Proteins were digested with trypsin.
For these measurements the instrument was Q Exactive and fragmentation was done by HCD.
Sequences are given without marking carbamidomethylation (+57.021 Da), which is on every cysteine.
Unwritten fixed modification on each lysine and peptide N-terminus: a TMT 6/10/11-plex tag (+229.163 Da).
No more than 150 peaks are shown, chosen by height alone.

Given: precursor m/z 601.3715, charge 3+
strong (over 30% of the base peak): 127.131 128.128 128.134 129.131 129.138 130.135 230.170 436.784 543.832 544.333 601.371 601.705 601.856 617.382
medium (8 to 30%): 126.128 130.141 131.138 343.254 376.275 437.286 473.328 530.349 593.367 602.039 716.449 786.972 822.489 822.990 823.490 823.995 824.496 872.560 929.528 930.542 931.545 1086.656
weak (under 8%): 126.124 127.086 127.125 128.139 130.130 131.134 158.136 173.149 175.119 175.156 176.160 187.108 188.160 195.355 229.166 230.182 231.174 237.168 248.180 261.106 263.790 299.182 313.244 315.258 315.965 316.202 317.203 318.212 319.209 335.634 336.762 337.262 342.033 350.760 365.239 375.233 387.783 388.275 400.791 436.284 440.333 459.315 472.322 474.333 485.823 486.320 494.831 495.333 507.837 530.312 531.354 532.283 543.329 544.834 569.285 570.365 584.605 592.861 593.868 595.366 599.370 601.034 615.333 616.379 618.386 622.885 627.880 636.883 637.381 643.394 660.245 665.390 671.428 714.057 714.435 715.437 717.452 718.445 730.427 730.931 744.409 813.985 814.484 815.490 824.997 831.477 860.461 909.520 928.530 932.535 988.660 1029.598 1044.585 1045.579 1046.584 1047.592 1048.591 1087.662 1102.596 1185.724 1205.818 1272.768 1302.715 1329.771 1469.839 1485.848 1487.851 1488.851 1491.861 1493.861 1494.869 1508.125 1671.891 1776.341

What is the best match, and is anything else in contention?
LKGDVDVSGPK
Confidence: 99%

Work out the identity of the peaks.
543.83 = b6++, 436.78 = b4++, 601.37 = precursor+++, 128.13 = reporter, 230.17 = intact tag, 601.71 = precursor+++ isotope, 127.13 = reporter, 130.14 = reporter, 128.13 = reporter, 129.14 = reporter, 129.13 = reporter, 544.33 = b6++ isotope, 617.38 = y4, 130.14 = reporter, 716.45 = y5, 131.14 = reporter, 473.33 = y2, 530.35 = y3, 437.29 = b4++ isotope, 126.13 = reporter, 930.54 = y7, 1086.66 = b6, 376.28 = y1, 602.04 = precursor+++ 2nd isotope, 931.55 = y7 isotope, 872.56 = b4, 343.25 = b1, 593.37 = b7++, 315.26 = a1, 831.48 = y6, 717.45 = y5 isotope, 127.13 = reporter, 618.39 = y4 isotope, 636.88 = b8++, 237.17 = y2++, 1045.58 = y8, 1087.66 = b6 isotope, 627.88 = b8-H2O++, 1102.60 = y9, 665.39 = b9++, 593.87 = b7++ isotope, 544.83 = b6++ 2nd isotope, 486.32 = b5++, 595.37 = precursor-H2O+++, 1329.77 = b9, 1046.58 = y8 isotope, 637.38 = b8++ isotope, 730.93 = y10++ isotope, 530.31 = int KGD, 1185.72 = b7, 730.43 = y10++, 599.37 = y4-H2O, 474.33 = y2 isotope, 531.35 = y3 isotope, 350.76 = b2++, 128.14 = reporter, 231.17 = intact tag isotope, 130.13 = reporter, 187.11 = int VS, 131.13 = reporter, 126.12 = reporter
Likely interfering peptide: IGSLASGNVR (2+), giving 175.12 = y1, 532.28 = y5, 671.43 = b5, 860.46 = y9, 929.53 = b8